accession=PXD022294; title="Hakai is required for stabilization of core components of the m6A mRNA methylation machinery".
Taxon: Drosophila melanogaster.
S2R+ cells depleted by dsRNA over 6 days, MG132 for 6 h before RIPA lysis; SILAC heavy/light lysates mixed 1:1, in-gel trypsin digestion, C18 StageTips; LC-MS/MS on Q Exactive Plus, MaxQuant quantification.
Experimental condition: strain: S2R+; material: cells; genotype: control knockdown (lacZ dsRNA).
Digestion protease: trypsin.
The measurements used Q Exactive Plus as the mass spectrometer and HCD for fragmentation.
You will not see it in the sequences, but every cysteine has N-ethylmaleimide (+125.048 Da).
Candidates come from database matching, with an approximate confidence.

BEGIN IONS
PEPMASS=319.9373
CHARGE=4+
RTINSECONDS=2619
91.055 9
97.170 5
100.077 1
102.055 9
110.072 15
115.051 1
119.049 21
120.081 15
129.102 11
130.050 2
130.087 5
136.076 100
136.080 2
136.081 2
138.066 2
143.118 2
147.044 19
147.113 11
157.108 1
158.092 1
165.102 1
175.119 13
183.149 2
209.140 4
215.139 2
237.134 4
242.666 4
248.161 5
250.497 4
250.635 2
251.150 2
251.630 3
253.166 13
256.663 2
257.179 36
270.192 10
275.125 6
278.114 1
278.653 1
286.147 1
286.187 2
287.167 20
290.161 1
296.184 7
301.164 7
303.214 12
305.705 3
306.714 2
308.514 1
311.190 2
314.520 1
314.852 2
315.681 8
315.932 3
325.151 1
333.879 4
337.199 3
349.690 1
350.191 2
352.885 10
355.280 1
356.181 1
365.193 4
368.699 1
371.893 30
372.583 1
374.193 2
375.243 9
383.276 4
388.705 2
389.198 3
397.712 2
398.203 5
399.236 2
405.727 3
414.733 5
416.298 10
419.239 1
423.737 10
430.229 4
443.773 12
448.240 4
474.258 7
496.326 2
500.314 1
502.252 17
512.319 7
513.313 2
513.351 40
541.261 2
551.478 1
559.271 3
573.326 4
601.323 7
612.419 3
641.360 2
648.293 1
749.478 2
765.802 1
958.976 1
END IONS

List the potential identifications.
YGGLHHVPLKR, confident, 99%

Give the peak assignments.
175.119 (y1), 303.214 (y2), 416.298 (y3), 513.351 (y4), 257.179 (y4^2), 612.419 (y5), 306.714 (y5^2), 749.478 (y6), 375.243 (y6^2), 250.497 (y6^3), 443.773 (y7^2), 296.184 (y7^3), 500.314 (y8^2), 333.879 (y8^3), 352.885 (y9^3), 371.893 (y10^3), 278.114 (b3), 157.108 (y1-18), 158.092 (y1-17), 286.187 (y2-17), 496.326 (y4-17), 315.681 (precursor-17^4), 115.051 (int. GG), 209.140 (int. HV-28), 237.134 (int. HV), 251.150 (int. LH), 275.125 (int. HH), 365.193 (int. GGLH), 374.193 (int. HHV), 110.072 (imm(H)), 136.076 (imm(Y)), 315.932 (precursor-17^4 13C)
Probably mixed in: LRLEEATK, charge 3, m/z 320.52; its peaks: 147.113 (y1), 248.161 (y2), 270.192 (b2), 383.276 (b3), 448.240 (y4), 512.319 (b4), 641.360 (b5)